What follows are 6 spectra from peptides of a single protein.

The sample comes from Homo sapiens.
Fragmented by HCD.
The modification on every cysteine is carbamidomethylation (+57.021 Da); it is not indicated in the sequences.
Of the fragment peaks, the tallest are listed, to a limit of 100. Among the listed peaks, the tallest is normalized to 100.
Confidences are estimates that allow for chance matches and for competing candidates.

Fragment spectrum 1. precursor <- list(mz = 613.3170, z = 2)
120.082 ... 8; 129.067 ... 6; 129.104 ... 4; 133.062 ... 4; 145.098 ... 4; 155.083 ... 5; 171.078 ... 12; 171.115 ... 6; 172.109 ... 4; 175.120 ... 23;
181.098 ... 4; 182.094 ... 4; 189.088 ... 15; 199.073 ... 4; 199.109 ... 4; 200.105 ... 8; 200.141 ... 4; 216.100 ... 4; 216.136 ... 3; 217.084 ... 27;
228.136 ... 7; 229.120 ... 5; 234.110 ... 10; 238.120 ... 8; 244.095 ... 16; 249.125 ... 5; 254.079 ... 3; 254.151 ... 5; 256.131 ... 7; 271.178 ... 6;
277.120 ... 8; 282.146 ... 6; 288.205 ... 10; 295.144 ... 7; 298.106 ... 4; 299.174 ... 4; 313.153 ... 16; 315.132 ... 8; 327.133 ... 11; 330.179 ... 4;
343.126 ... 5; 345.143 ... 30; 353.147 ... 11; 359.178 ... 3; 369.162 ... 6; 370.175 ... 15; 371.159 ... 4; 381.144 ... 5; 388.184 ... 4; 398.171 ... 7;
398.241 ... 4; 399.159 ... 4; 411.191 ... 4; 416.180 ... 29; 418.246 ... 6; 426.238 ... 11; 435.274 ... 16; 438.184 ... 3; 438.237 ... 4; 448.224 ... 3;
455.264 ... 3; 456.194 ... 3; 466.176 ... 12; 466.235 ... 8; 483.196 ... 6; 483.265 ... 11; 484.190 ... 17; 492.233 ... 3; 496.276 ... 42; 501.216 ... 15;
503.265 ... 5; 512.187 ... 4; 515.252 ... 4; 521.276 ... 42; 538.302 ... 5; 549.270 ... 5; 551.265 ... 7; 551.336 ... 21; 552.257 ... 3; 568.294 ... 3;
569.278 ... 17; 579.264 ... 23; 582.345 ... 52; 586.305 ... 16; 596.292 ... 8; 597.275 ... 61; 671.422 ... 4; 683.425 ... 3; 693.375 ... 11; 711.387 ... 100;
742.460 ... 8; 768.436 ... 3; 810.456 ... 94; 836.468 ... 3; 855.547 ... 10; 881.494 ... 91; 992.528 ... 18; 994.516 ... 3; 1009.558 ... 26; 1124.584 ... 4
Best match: TDQAVEFFIR
Chance of being right: 99%
Could also be: nothing close
Peak identities:
175.120  y1
288.205  y2
435.274  y3
582.345  y4
711.387  y5
810.456  y6
881.494  y7
1009.558  y8
1124.584  y9
217.084  b2
345.143  b3
416.180  b4
515.252  b5
271.178  y2-NH3
418.246  y3-NH3
693.375  y5-H2O
992.528  y8-NH3
496.276  y8-H2O++
199.073  b2-H2O
327.133  b3-H2O
398.171  b4-H2O
399.159  b4-NH3
189.088  a2
388.184  a4
171.115  internal-AV
172.109  internal-QA-CO
200.105  internal-QA
216.100  internal-DQ-CO
229.120  internal-VE
244.095  internal-DQ
249.125  internal-EF-CO
277.120  internal-EF
295.144  internal-FF
299.174  internal-QAV
315.132  internal-DQA
120.082  F immonium

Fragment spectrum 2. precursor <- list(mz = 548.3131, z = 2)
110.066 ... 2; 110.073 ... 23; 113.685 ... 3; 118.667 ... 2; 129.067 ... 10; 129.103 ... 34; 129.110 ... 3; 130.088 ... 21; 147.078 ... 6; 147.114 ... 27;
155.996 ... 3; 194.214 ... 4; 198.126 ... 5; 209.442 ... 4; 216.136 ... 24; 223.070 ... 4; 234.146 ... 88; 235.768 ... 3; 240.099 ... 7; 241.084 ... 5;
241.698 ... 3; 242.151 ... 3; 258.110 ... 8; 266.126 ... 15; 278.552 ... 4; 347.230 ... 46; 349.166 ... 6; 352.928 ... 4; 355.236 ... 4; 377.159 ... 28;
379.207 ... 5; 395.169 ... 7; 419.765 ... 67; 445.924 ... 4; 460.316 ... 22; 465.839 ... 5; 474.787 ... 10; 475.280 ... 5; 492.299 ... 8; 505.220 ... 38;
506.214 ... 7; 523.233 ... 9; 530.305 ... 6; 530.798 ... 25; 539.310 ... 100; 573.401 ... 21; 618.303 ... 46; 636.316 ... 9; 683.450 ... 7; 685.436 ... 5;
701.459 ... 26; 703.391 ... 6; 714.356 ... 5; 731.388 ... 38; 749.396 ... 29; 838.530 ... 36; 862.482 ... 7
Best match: EQHQLILSK
Chance of being right: 99%
Could also be: nothing close
Peak identities:
147.114  y1
234.146  y2
347.230  y3
460.316  y4
573.401  y5
701.459  y6
838.530  y7
419.765  y7++
258.110  b2
395.169  b3
523.233  b4
636.316  b5
749.396  b6
862.482  b7
129.103  y1-H2O
130.088  y1-NH3
216.136  y2-H2O
683.450  y6-H2O
474.787  y8-H2O++
475.280  y8-NH3++
240.099  b2-H2O
241.084  b2-NH3
377.159  b3-H2O
505.220  b4-H2O
618.303  b5-H2O
731.388  b6-H2O
539.310  precursor-H2O++
242.151  internal-QL
266.126  internal-QH
355.236  internal-QLI
492.299  internal-HQLI
110.073  H immonium

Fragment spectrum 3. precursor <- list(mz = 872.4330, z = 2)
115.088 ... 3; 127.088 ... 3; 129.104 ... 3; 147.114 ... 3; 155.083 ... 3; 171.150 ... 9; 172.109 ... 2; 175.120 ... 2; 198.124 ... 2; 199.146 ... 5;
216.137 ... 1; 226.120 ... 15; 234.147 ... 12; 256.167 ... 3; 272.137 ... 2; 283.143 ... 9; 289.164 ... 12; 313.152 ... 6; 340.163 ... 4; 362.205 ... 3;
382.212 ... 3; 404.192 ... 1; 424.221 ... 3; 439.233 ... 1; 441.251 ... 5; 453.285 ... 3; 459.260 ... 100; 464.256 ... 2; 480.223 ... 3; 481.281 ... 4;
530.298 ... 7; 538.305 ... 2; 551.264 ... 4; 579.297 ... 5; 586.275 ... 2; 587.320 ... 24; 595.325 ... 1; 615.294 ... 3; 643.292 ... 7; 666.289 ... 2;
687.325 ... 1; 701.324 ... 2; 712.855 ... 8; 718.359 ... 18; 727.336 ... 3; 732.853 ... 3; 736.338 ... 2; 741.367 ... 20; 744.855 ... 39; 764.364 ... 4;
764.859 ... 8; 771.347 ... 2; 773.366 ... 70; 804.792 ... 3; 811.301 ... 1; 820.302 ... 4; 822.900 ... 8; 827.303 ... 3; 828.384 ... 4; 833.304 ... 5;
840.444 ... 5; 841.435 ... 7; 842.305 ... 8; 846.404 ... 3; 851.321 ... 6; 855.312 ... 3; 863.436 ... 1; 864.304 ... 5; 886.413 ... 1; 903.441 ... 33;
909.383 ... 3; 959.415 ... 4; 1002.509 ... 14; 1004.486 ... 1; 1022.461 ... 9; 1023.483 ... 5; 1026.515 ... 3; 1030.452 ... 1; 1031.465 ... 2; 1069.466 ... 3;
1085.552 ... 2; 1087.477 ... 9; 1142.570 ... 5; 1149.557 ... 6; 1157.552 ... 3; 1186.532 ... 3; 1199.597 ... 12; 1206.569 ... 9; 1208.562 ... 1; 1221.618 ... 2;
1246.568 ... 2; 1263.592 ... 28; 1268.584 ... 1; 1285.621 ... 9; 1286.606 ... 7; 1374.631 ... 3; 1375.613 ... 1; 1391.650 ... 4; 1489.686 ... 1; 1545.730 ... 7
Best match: VVGPQGGM[Oxidation]VGQMGAPQSK
Chance of being right: 99%
Could also be: nothing close
Peak identities:
147.114  y1
234.147  y2
362.205  y3
459.260  y4
530.298  y5
587.320  y6
718.359  y7
903.441  y9
1002.509  y10
1149.557  y11
1206.569  y12
1263.592  y13
1391.650  y14
744.855  y15++
1545.730  y16
773.366  y16++
822.900  y17++
199.146  b2
256.167  b3
481.281  b5
538.305  b6
595.325  b7
841.435  b9
1026.515  b11
1157.552  b12
1285.621  b14
129.104  y1-H2O
216.137  y2-H2O
441.251  y4-H2O
886.413  y9-NH3
1085.552  y11-CH4SO
1142.570  y12-CH4SO
1199.597  y13-CH4SO
1246.568  y13-NH3
1374.631  y14-NH3
687.325  y14-H2O++
712.855  y15-CH4SO++
736.338  y15-NH3++
741.367  y16-CH4SO++
764.364  y16-H2O++
764.859  y16-NH3++
464.256  b5-NH3
1221.618  b14-CH4SO
1268.584  b14-NH3
171.150  a2
453.285  a5
863.436  precursor-H2O++
127.088  internal-GP-CO
155.083  internal-GP
198.124  internal-PQ-CO
226.120  internal-PQ
283.143  internal-GPQ
313.152  internal-PQS
340.163  internal-GPQG
382.212  internal-VGPQ

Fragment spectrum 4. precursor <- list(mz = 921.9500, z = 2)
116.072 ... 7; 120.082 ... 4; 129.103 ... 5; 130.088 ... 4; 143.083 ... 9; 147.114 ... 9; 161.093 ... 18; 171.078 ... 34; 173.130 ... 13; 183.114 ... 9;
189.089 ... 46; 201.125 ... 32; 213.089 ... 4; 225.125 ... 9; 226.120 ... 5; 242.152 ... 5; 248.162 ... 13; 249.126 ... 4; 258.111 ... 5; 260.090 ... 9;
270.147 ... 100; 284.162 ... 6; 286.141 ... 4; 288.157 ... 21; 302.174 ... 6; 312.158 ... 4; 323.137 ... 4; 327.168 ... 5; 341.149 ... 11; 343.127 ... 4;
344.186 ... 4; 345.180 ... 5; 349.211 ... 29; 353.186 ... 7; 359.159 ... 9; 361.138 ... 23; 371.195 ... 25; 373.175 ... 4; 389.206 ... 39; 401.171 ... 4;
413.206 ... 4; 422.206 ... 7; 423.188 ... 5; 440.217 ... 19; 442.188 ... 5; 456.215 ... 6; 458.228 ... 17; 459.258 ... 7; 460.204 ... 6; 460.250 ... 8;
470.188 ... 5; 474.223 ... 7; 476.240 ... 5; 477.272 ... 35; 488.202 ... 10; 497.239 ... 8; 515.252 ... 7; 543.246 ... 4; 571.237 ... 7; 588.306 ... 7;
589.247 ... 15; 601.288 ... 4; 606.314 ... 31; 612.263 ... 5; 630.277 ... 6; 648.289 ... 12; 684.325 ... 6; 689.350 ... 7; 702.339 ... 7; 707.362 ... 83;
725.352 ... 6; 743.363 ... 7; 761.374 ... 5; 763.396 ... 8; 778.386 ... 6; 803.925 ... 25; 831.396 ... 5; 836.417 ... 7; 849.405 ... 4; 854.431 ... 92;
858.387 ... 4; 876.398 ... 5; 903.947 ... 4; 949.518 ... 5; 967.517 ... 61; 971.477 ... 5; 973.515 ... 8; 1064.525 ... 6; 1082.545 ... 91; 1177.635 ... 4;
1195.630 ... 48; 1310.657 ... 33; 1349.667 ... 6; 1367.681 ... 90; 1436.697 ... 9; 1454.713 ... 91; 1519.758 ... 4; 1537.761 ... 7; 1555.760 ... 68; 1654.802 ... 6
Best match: STVTSGDLDLFTEQTTK
Chance of being right: 99%
Could also be: nothing close
Peak identities:
147.114  y1
248.162  y2
349.211  y3
477.272  y4
606.314  y5
707.362  y6
854.431  y7
967.517  y8
1082.545  y9
1195.630  y10
1310.657  y11
1367.681  y12
1454.713  y13
1555.760  y14
778.386  y14++
189.089  b2
288.157  b3
389.206  b4
476.240  b5
648.289  b7
761.374  b8
876.398  b9
129.103  y1-H2O
130.088  y1-NH3
459.258  y4-H2O
588.306  y5-H2O
689.350  y6-H2O
836.417  y7-H2O
1064.525  y9-H2O
1349.667  y12-H2O
1436.697  y13-H2O
1537.761  y14-H2O
171.078  b2-H2O
270.147  b3-H2O
371.195  b4-H2O
458.228  b5-H2O
515.252  b6-H2O
630.277  b7-H2O
743.363  b8-H2O
858.387  b9-H2O
971.477  b10-H2O
161.093  a2
173.130  internal-TV-CO
183.114  internal-TV-H2O
201.125  internal-TV
249.126  internal-FT
258.111  internal-EQ
260.090  internal-SGD
284.162  internal-TVT-H2O
286.141  internal-GDL
302.174  internal-TVT
341.149  internal-TEQ-H2O
345.180  internal-VTSG
359.159  internal-TEQ
361.138  internal-TSGD
373.175  internal-SGDL
401.171  internal-GDLD
460.204  internal-TEQT
120.082  F immonium

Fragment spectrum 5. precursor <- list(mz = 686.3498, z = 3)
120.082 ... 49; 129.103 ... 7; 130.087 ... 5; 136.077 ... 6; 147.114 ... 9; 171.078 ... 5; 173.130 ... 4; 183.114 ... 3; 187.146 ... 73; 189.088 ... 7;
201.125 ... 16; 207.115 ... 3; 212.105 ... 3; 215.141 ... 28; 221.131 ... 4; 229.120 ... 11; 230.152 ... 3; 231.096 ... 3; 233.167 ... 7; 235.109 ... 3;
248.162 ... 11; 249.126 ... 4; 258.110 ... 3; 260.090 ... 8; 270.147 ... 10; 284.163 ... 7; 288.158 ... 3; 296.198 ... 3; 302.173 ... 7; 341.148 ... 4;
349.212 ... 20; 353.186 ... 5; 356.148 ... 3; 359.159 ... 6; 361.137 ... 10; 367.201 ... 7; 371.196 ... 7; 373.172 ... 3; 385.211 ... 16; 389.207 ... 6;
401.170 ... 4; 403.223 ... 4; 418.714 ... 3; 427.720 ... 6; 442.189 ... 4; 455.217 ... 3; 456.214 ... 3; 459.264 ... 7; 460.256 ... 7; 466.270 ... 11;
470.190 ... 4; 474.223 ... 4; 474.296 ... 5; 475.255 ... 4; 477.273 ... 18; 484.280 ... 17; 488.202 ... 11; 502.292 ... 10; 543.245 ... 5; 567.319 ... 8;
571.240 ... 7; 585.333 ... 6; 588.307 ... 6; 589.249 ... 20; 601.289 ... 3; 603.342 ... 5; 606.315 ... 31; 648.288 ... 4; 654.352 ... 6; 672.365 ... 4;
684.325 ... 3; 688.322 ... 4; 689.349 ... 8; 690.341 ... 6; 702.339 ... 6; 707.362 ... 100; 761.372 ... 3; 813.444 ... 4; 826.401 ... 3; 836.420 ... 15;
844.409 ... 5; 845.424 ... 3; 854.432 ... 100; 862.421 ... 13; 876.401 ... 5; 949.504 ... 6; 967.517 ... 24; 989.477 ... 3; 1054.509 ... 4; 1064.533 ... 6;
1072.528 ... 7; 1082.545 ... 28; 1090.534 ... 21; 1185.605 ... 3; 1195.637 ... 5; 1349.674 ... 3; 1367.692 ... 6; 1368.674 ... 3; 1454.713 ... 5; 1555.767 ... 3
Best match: TLSTVTSGDLDLFTEQTTK
Chance of being right: 99%
Could also be: nothing close
Peak identities:
147.114  y1
248.162  y2
349.212  y3
477.273  y4
606.315  y5
707.362  y6
854.432  y7
427.720  y7++
967.517  y8
1082.545  y9
1195.637  y10
1367.692  y12
1454.713  y13
1555.767  y14
215.141  b2
302.173  b3
403.223  b4
502.292  b5
603.342  b6
862.421  b9
1090.534  b11
129.103  y1-H2O
130.087  y1-NH3
230.152  y2-H2O
459.264  y4-H2O
588.307  y5-H2O
689.349  y6-H2O
690.341  y6-NH3
836.420  y7-H2O
418.714  y7-H2O++
949.504  y8-H2O
475.255  y8-H2O++
1064.533  y9-H2O
1349.674  y12-H2O
284.163  b3-H2O
385.211  b4-H2O
484.280  b5-H2O
585.333  b6-H2O
672.365  b7-H2O
844.409  b9-H2O
1072.528  b11-H2O
1185.605  b12-H2O
187.146  a2
474.296  a5
171.078  internal-ST-H2O
173.130  internal-LS-CO
183.114  internal-LS-H2O
189.088  internal-ST
201.125  internal-LS
221.131  internal-FT-CO
229.120  internal-DL
249.126  internal-FT
258.110  internal-EQ
260.090  internal-SGD
270.147  internal-STV-H2O
288.158  internal-STV
341.148  internal-TEQ-H2O
359.159  internal-TEQ
361.137  internal-TSGD
373.172  internal-SGDL
389.207  internal-STVT
401.170  internal-GDLD
120.082  F immonium

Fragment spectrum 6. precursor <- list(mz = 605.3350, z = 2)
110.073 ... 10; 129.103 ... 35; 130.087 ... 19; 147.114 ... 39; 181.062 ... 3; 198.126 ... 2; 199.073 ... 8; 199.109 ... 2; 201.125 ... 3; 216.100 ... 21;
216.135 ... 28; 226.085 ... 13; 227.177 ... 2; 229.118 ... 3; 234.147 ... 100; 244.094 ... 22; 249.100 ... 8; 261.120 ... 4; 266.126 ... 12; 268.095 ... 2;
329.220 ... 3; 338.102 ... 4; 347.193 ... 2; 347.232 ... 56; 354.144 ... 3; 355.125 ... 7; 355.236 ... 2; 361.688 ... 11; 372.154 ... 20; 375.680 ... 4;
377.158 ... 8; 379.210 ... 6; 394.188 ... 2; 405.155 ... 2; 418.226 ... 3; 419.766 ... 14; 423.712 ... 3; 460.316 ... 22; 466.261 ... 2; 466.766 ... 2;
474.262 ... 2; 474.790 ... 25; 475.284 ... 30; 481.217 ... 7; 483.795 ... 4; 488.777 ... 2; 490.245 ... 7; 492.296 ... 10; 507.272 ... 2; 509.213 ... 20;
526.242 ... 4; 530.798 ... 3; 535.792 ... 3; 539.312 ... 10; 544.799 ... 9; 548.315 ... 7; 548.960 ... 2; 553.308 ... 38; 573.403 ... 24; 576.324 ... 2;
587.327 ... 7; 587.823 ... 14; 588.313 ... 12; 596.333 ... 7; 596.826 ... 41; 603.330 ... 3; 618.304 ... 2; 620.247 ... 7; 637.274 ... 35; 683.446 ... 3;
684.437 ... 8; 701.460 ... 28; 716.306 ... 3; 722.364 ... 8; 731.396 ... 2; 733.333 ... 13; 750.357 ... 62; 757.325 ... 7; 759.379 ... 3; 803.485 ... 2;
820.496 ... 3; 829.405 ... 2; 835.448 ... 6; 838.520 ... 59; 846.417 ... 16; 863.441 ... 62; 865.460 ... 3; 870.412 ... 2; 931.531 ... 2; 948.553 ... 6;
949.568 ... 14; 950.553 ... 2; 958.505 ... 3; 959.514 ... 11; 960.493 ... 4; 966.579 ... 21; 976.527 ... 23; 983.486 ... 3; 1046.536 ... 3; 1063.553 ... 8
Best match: NEQHQLILSK
Chance of being right: 99%
Could also be: nothing close
Peak identities:
147.114  y1
234.147  y2
347.232  y3
460.316  y4
573.403  y5
701.460  y6
838.520  y7
419.766  y7++
966.579  y8
483.795  y8++
548.315  y9++
244.094  b2
372.154  b3
509.213  b4
637.274  b5
750.357  b6
375.680  b6++
863.441  b7
976.527  b8
1063.553  b9
129.103  y1-H2O
130.087  y1-NH3
216.135  y2-H2O
329.220  y3-H2O
683.446  y6-H2O
684.437  y6-NH3
474.790  y8-H2O++
475.284  y8-NH3++
539.312  y9-H2O++
226.085  b2-H2O
354.144  b3-H2O
355.125  b3-NH3
620.247  b5-NH3
733.333  b6-NH3
846.417  b7-NH3
423.712  b7-NH3++
1046.536  b9-NH3
216.100  a2
481.217  a4
722.364  a6
835.448  a7
596.333  precursor-H2O++
596.826  precursor-NH3++
201.125  internal-LS
227.177  internal-LI
266.126  internal-QH
355.236  internal-QLI
379.210  internal-HQL
394.188  internal-QHQ
492.296  internal-HQLI
507.272  internal-QHQL
110.073  H immonium

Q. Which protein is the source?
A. Stromal membrane-associated protein 1 (SMAP1, Q8IYB5).

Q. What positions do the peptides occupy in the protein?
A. NEQHQLILSK (14-23), EQHQLILSK (15-23), TDQAVEFFIR (111-120), TLSTVTSGDLDLFTEQTTK (273-291), STVTSGDLDLFTEQTTK (275-291), VVGPQGGMVGQMGAPQSK (391-408).

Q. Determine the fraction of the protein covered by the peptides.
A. 57 of 467 residues covered (12%).